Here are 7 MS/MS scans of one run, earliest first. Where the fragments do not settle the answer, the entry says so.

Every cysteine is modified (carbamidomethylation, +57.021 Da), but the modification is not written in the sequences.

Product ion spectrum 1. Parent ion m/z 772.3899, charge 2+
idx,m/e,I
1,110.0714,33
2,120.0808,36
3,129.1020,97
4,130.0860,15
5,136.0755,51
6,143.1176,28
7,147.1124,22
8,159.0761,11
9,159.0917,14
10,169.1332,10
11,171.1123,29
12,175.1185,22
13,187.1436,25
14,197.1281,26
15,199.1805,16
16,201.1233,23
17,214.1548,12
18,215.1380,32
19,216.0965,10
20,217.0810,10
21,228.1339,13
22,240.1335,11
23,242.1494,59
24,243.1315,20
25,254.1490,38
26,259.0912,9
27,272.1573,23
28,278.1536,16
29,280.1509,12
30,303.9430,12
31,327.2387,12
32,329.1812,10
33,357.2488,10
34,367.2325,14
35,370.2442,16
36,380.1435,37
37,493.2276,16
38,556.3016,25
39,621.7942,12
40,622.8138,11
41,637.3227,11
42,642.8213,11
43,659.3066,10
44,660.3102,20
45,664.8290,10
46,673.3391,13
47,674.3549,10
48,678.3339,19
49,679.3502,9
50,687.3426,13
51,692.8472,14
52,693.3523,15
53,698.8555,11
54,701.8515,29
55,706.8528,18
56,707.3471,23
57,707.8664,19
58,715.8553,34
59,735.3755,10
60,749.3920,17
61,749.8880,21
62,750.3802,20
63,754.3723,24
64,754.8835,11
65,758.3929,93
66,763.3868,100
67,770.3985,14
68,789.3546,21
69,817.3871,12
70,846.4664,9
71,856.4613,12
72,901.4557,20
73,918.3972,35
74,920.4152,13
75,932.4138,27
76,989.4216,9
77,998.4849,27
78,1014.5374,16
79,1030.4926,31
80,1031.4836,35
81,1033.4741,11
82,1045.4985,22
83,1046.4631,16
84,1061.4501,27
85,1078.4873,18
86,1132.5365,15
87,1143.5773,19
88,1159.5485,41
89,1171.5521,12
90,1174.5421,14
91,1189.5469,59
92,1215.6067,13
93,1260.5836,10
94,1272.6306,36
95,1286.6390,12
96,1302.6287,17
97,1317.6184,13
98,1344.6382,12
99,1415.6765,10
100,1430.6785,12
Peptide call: AGLLGTLEEMRDE[Dehydrated]K
Estimated confidence: more likely than not, 65%
Labelled peaks: 129.10 [y1-H2O] | 130.09 [y1-NH3] | 147.11 [y1] | 214.15 [a3] | 240.13 [y2-H2O] | 242.15 [b3] | 254.15 [int LGT-H2O] | 272.16 [int LGT] | 642.82 [y11-H2O²⁺] | 660.31 [y5] | 763.39 [precursor-H2O²⁺] | 789.35 [y6] | 918.40 [y7] | 1031.48 [y8] | 1132.54 [y9] | 1189.55 [y10] | 1286.64 [b12] | 1302.63 [y11]

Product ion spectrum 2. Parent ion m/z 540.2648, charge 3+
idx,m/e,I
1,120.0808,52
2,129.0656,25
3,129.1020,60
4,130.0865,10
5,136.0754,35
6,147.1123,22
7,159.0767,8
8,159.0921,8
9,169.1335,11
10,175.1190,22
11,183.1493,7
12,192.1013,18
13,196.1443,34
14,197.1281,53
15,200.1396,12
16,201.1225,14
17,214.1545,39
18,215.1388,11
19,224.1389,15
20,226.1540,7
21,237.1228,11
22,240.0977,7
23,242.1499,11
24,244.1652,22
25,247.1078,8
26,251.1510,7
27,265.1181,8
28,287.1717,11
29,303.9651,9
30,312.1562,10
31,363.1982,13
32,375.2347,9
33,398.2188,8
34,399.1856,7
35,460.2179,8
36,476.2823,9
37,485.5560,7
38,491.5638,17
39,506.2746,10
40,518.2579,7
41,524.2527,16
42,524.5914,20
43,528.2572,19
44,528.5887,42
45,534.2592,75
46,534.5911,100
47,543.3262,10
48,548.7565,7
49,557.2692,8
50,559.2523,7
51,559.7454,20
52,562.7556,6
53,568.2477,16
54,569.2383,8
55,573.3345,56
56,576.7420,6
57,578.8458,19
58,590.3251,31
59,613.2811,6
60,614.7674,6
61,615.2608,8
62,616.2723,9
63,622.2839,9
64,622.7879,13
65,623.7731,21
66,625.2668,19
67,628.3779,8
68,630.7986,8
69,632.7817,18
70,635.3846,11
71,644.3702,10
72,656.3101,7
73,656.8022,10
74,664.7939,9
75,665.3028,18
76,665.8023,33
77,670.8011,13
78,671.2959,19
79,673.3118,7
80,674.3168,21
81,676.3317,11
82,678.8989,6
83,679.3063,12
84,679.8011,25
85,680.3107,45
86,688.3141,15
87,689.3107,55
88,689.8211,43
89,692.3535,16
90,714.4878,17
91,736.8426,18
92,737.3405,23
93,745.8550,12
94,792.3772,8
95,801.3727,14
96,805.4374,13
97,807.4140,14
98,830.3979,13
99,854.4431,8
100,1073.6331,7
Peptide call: unassigned

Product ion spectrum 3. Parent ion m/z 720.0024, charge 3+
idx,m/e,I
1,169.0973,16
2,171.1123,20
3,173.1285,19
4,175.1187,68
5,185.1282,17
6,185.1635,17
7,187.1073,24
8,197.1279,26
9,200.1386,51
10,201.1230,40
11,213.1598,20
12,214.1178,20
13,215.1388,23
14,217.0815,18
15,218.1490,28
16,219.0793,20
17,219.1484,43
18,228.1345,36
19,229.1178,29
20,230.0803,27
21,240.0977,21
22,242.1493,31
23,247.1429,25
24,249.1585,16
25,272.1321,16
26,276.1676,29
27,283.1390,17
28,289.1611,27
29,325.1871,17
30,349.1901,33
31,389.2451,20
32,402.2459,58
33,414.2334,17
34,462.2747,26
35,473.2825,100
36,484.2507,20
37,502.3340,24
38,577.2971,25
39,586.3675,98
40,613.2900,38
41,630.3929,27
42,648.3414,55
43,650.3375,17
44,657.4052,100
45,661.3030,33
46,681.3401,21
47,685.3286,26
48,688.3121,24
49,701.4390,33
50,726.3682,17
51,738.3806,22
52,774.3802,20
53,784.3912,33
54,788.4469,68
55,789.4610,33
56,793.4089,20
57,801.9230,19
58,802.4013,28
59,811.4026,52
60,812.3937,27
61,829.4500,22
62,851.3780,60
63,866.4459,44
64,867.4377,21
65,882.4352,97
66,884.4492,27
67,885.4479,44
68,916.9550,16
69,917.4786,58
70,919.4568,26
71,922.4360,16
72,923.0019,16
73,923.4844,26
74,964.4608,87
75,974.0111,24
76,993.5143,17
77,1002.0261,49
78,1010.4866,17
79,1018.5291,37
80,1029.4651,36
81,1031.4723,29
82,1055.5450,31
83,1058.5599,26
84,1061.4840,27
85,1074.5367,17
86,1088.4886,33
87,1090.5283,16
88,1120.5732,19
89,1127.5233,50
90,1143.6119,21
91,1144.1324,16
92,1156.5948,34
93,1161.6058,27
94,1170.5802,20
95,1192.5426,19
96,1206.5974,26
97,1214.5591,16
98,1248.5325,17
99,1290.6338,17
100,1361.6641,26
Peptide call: SKLDEDYLYM[Oxidation]AYADIMAK as its M+2 isotope
Estimated confidence: almost certain, 99%
Labelled peaks: 200.14 [y2-H2O] | 201.12 [y2-NH3] | 218.15 [y2] | 349.19 [y3] | 462.27 [y4] | 577.30 [y5] | 648.34 [y6] | 688.31 [b6] | 811.40 [y7] | 851.38 [b7] | 882.44 [y8] | 964.46 [b8] | 1029.47 [y9] | 1127.52 [b9] | 1192.54 [y10]

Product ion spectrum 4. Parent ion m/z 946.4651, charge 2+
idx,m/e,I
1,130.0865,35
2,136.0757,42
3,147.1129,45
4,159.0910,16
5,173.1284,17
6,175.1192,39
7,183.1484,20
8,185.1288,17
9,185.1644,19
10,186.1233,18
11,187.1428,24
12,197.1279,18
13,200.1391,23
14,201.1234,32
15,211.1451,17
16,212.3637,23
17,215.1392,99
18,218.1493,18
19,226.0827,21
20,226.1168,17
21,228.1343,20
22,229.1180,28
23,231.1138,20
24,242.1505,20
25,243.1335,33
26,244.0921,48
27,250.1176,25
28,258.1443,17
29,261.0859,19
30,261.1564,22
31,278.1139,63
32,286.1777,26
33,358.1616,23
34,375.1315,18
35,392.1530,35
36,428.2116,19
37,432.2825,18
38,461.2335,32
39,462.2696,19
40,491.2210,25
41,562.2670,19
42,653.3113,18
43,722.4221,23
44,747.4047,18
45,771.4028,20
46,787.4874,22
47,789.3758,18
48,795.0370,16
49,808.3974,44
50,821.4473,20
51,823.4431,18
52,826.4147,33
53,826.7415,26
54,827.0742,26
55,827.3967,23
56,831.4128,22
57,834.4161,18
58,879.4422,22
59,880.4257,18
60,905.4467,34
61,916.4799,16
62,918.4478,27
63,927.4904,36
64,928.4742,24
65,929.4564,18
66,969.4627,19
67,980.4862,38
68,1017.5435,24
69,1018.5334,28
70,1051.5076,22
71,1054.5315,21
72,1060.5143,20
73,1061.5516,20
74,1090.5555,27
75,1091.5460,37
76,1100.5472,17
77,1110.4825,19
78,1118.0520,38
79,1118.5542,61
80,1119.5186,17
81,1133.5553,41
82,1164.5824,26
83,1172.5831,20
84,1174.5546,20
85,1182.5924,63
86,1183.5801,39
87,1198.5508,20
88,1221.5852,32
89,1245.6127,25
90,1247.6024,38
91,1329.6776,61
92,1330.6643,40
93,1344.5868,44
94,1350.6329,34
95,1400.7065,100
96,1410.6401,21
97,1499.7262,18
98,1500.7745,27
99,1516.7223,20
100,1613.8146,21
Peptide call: NYNVAFEETTFLSLSR as its M+1 isotope
Estimated confidence: almost certain, 99%
Labelled peaks: 136.08 [immonium Y] | 175.12 [y1] | 250.12 [a2] | 261.09 [b2-NH3] | 278.11 [b2] | 375.13 [b3-NH3] | 392.15 [b3] | 462.27 [y4] | 491.22 [b4] | 562.27 [b5] | 722.42 [y6] | 880.43 [y15-NH3²⁺] | 1164.58 [y10-H2O] | 1182.59 [y10] | 1329.68 [y11] | 1400.71 [y12] | 1516.72 [b13] | 1613.81 [y14]

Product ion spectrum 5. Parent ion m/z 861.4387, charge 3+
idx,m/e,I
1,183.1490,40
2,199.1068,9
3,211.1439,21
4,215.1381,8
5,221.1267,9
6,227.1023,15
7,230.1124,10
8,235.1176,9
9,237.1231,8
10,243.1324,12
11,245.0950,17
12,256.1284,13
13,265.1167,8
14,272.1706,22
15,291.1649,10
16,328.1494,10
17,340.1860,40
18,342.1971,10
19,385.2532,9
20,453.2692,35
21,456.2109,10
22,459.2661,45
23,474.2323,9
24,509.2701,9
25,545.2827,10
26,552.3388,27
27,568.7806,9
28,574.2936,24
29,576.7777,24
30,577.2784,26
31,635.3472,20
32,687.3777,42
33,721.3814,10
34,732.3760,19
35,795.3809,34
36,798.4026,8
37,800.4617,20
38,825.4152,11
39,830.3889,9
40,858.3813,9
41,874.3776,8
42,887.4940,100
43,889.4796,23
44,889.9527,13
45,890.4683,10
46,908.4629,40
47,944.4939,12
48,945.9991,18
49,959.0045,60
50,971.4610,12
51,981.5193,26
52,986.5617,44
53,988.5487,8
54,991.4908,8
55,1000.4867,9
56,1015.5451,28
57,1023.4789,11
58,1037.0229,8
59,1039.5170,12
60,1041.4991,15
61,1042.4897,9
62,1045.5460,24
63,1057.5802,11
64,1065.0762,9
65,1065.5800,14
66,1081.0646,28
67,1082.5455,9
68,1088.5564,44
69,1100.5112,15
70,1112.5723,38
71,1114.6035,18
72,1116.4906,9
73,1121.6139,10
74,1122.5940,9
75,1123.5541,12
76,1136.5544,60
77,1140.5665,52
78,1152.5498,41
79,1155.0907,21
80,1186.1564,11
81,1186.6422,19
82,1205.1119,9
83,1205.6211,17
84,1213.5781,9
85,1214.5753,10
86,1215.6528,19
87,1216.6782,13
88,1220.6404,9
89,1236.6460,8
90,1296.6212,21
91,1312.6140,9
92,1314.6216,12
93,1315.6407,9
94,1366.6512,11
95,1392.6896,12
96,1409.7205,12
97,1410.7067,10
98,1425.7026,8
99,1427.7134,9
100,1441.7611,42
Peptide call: YTEMPHVIEITLPM[Oxidation]LCSYLPR as its M+3 isotope
Estimated confidence: highly likely, 85%
Labelled peaks: 237.12 [a2] | 265.12 [b2] | 272.17 [y2] | 385.25 [y3] | 576.78 [y9²⁺] | 577.28 [y9²⁺ isotope] | 635.35 [y5] | 795.38 [y6] | 858.38 [b7] | 908.46 [y7] | 971.46 [b8] | 1088.56 [y9-CH4SO] | 1100.51 [b9] | 1152.55 [y9] | 1213.58 [b10] | 1214.58 [b10 isotope] | 1296.62 [b11-H2O] | 1314.62 [b11] | 1409.72 [b12-H2O] | 1427.71 [b12]

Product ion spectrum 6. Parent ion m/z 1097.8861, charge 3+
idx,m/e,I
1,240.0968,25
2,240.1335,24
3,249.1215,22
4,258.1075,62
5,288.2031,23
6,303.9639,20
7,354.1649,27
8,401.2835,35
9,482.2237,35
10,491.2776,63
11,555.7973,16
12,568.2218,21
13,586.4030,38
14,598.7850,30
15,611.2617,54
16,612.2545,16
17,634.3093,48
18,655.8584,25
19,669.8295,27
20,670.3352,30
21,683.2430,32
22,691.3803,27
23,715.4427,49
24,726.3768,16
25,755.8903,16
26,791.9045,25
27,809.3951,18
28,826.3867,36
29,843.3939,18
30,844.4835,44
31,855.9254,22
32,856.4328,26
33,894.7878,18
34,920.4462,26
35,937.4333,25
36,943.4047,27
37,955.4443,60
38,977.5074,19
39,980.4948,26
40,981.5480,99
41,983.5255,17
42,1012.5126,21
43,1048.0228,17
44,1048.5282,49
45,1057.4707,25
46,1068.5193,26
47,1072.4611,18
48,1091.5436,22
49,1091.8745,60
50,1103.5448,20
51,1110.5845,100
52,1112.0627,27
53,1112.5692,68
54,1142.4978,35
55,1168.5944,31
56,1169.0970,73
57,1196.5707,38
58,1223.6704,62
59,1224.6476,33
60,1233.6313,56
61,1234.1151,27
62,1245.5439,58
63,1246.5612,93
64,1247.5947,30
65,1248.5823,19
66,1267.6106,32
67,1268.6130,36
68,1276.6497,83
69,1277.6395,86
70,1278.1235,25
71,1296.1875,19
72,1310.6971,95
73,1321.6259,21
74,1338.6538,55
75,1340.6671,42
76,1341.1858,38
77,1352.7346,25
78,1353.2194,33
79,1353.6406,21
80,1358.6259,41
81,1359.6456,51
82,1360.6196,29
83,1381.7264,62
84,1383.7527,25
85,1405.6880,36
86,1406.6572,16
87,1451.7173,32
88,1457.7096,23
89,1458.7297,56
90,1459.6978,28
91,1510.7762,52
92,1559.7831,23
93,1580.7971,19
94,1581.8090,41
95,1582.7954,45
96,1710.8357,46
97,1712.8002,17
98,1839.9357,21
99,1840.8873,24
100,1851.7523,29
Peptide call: QID[Dehydrated]QEKSELQASLEEAEASLEHEEGKILR
Estimated confidence: less likely, 30%
Not ruled out: QIDQEKS[Dehydrated]ELQASLEEAEASLEHEEGKILR, less likely, 15%; QIDQEKSELQAS[Dehydrated]LEEAEASLEHEEGKILR, less likely, 15%; QIDQE[Dehydrated]KSELQASLEEAEASLEHEEGKILR, less likely, 15%
Labelled peaks, taking the likeliest candidate: 288.20 [y2] | 354.16 [b6-NH3²⁺] | 401.28 [y3] | 491.28 [y8²⁺] | 555.80 [y9²⁺] | 586.40 [y5] | 655.86 [y11²⁺] | 670.34 [b12²⁺] | 691.38 [y12²⁺] | 715.44 [y6] | 755.89 [y13²⁺] | 844.48 [y7] | 855.93 [b15²⁺] | 856.43 [b15²⁺ isotope] | 920.45 [y16²⁺] | 981.55 [y8] | 1091.54 [b20²⁺] | 1091.87 [precursor-H2O³⁺] | 1110.58 [y9] | 1223.67 [y10] | 1310.70 [y11] | 1321.63 [b12-H2O] | 1353.64 [b24²⁺] | 1381.73 [y12] | 1510.78 [y13] | 1581.81 [y14] | 1710.84 [b15] | 1839.94 [y16]

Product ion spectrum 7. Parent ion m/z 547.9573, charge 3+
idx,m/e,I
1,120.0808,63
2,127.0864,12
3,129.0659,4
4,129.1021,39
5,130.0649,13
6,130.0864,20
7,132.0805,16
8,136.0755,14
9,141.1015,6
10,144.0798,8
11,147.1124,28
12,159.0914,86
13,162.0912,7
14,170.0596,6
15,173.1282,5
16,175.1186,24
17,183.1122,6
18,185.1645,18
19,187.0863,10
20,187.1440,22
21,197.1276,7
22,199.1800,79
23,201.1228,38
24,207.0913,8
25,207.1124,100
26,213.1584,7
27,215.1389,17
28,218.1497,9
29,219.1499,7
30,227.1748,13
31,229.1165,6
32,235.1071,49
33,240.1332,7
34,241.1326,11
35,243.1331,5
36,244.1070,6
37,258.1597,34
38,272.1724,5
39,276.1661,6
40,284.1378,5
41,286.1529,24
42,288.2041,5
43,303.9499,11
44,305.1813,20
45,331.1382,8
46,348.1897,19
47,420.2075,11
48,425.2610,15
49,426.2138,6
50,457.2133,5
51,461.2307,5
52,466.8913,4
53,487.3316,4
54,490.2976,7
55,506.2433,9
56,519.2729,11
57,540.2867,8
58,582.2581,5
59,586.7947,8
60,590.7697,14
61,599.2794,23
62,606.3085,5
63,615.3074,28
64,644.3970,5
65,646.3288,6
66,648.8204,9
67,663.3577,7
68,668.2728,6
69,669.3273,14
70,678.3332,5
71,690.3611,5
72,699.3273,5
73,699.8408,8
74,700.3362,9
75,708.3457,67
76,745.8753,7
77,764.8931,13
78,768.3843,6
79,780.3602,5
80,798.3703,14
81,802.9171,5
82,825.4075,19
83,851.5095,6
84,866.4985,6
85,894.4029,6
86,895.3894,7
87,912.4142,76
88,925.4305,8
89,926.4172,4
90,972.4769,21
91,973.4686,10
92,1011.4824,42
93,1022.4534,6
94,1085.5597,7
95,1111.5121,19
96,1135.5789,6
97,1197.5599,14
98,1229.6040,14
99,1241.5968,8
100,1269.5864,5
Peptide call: no reliable match

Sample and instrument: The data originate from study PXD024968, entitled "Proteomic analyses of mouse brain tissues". Derived from Mus musculus. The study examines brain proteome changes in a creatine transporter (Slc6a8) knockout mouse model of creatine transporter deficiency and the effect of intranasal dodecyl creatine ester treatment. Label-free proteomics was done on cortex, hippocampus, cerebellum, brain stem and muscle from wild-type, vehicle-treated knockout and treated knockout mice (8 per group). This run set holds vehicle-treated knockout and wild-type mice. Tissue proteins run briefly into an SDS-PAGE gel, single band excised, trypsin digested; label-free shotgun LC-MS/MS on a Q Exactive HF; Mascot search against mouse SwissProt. Digestion protease: trypsin. For these measurements the instrument was Q Exactive HF and fragmentation was done by HCD.